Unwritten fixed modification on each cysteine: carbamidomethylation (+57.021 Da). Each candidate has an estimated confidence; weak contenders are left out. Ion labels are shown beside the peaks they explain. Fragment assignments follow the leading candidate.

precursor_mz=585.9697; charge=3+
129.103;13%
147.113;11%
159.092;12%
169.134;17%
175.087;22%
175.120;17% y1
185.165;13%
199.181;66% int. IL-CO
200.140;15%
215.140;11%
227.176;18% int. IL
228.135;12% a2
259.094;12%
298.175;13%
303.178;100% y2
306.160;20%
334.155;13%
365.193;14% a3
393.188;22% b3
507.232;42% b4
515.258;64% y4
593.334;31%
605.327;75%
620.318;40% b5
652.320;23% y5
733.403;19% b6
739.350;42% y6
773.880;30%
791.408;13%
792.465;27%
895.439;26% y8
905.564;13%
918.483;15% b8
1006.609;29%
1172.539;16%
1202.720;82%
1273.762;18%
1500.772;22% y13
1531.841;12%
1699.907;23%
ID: (+27.99)-NIHNILQGVSHPDQR (prob. 0.55)
Neutral mass: 1754.887 Da

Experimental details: Source species: Sordaria macrospora. Sample details: material: mycelium; medium: Sordaria Westergaard's medium with 50 nM biotin and 40 mg/L arginine; time: 4 days growth; treatment: biotin boost 10 µM, 30 min; extract: biotin affinity purification (Strep-Tactin). The proteins had been digested by trypsin. Which instrument? Q Exactive HF. The peak lists were processed by MaxQuant, which moves fragments of known charge to their 1+ m/z.